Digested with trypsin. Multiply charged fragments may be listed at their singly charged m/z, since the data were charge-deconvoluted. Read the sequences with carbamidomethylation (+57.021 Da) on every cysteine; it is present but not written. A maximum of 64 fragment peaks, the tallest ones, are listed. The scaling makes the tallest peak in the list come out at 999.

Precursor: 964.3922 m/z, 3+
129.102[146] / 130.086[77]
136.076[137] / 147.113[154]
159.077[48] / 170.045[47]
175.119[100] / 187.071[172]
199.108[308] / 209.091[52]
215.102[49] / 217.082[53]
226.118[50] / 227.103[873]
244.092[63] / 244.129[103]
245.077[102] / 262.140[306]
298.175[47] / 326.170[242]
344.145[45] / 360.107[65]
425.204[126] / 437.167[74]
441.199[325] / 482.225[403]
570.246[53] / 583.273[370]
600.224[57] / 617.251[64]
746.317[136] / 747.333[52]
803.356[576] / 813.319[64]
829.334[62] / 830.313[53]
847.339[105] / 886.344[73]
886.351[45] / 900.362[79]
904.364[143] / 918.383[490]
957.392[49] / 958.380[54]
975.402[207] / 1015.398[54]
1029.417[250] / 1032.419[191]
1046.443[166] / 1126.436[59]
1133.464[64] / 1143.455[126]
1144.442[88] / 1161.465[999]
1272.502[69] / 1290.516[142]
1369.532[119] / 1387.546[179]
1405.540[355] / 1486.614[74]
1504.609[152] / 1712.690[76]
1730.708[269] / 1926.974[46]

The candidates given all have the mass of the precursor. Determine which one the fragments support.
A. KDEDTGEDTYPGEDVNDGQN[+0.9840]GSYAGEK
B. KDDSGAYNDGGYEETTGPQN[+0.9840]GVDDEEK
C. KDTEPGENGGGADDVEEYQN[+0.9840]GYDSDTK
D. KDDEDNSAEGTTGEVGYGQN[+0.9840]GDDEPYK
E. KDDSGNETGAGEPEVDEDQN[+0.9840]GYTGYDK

E. A count of matched b and y ions gives 2 for A, 2 for B, 3 for C, 2 for D and 19 for E.

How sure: secure
Assignments: y1 (147.113), y2 (262.140), y3 (425.204), y4 (482.225), y5 (583.273), y7 (803.356), y8 (918.383), y9 (1046.443), y11 (1290.516), y12 (1405.540), y13 (1504.609), b2 (244.129), b6 (617.251), b8 (847.339), b9 (904.364), b10 (975.402), b11 (1032.419), b12 (1161.465), b17 (1730.708), y1-H2O (129.102), y1-NH3 (130.086), y9-NH3 (1029.417), y11-H2O (1272.502), b2-H2O (226.118), b2-NH3 (227.103), b6-NH3 (600.224), b8-H2O (829.334), b8-NH3 (830.313), b9-H2O (886.351), b10-H2O (957.392), b11-NH3 (1015.398), b12-H2O (1143.455), b12-NH3 (1144.442), b17-H2O (1712.690), a12 (1133.464), prec-H2O 3+ (958.380), int. TG (159.077), int. GE (187.071), int. VD (215.102), int. DE-CO (217.082), int. NE (244.092), int. DE (245.077), int. PEV (326.170), int. EVD (344.145), int. DED (360.107), int. N[+0.9840]GYT (437.167), int. PEVD (441.199), immonium Y (136.076)